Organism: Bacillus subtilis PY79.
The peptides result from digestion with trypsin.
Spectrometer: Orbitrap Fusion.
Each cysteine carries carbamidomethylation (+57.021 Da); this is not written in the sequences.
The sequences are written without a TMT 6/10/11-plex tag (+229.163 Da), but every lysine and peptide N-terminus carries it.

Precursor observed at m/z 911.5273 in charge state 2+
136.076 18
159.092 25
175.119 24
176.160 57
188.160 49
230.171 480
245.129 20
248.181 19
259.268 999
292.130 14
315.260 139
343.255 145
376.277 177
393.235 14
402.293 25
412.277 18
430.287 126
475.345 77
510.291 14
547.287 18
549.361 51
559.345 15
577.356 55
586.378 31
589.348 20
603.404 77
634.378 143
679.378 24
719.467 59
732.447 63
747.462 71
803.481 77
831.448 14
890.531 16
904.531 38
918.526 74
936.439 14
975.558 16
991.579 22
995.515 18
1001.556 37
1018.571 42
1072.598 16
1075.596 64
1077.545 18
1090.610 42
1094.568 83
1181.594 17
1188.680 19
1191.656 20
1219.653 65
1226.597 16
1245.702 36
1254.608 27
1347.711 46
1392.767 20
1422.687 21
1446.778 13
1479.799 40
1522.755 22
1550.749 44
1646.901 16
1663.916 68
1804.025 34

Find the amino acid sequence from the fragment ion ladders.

The precursor sits at m/z 911.5273 with charge 2+, so the neutral mass is 1821.040 Da.

The y ions, taken from the C-terminus, build up from water plus a proton (19.018):
y1 376.277: +357.259 = K(+229.16)
y2 475.345: +99.068 = V
y3 603.404: +128.059 = Q
y4 732.447: +129.043 = E
y5 803.481: +71.034 = A
y6 904.531: +101.050 = T
y7 1018.571: +114.040 = N
y8 1075.596: +57.025 = G
y9 1188.680: +113.084 = L/I
y10 1245.702: +57.022 = G
y11 1392.767: +147.065 = F
y12 1479.799: +87.032 = S
Whole peptide (MH+) minus the last y ion: 342.25 = L/I with the terminal +229.16

b fragments, read from the N-terminus, starting with one proton (1.007):
b1 343.255: +342.248 = L/I with the terminal +229.16
b2 430.287: +87.032 = S
b3 577.356: +147.069 = F
b4 634.378: +57.022 = G
b5 747.462: +113.084 = L/I
b7 918.526: +171.064 = a gap, perhaps G + N
b9 1090.610: +172.084 = a gap, perhaps A + T
b10 1219.653: +129.043 = E
b11 1347.711: +128.058 = Q
b12 1446.778: +99.067 = V
What remains between the final b ion and the whole peptide (MH+, less water)? 357.26 = K(+229.16)

The spectrum is assigned to ISFGLGNTAEQVK, calculated mass 1821.040 Da. The masses do not tell L from I, so that choice is not read from the ladders.

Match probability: 99%
Peak assignments:
* 230.171 = tag ion
* 292.130 = SFG internal
* 315.260 = a1
* 343.255 = b1
* 376.277 = y1
* 402.293 = a2
* 412.277 = b2-18
* 430.287 = b2
* 475.345 = y2
* 549.361 = a3
* 559.345 = b3-18
* 577.356 = b3
* 586.378 = y3-17
* 603.404 = y3
* 634.378 = b4
* 719.467 = a5
* 732.447 = y4
* 747.462 = b5
* 803.481 = y5
* 890.531 = a7
* 904.531 = y6
* 918.526 = b7
* 1001.556 = b8-18
* 1018.571 = y7
* 1072.598 = b9-18
* 1075.596 = y8
* 1090.610 = b9
* 1188.680 = y9
* 1191.656 = a10
* 1219.653 = b10
* 1245.702 = y10
* 1347.711 = b11
* 1392.767 = y11
* 1446.778 = b12
* 1479.799 = y12